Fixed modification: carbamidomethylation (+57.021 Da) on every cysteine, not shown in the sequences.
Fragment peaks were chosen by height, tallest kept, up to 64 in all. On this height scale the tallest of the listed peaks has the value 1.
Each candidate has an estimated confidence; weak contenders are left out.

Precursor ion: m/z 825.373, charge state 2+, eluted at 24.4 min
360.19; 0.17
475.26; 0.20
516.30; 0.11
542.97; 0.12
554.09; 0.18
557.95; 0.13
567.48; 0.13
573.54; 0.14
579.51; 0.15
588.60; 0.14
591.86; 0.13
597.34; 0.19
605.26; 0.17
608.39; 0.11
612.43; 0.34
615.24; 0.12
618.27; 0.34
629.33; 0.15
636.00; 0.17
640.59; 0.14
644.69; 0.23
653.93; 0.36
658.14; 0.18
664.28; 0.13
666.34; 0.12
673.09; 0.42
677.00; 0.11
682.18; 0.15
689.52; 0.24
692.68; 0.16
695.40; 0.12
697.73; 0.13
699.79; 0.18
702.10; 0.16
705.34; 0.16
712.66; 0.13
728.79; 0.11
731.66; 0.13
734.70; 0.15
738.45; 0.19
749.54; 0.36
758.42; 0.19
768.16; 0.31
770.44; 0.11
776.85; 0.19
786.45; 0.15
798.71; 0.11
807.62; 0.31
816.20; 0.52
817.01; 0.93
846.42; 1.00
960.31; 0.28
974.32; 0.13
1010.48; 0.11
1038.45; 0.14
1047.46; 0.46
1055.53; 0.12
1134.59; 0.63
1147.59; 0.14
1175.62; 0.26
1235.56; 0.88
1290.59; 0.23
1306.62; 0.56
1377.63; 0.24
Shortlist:
* GGSAAATSSNPHHDNAR	firm, 99%
Chemical formula: C64H100N26O26; Monoisotopic mass: 1648.7302 Da; Matched intensity: 50%; Cleavages seen: 11 of 16; Neutral mass: 1648.731 Da
Explained peaks:
360.19,y3+
475.26,y4+
516.30,b7+
612.43,y5+
618.27,y11++
653.93,y12++
689.52,y13++
738.45,b16++
749.54,y6+
786.45,b10-H2O+
816.20,prec-H2O++
846.42,y7+
1010.48,a12+
1038.45,b12+
1047.46,y9+
1134.59,y10+
1147.59,a13+
1175.62,b13+
1235.56,y11+
1290.59,b14+
1306.62,y12+
1377.63,y13+

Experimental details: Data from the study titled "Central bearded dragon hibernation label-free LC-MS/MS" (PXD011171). Species of origin: Pogona vitticeps. The protein sample was treated with trypsin for digestion. These spectra were measured on Orbitrap Fusion Lumos. Low-resolution MS/MS; allow 0.5 m/z on fragment masses.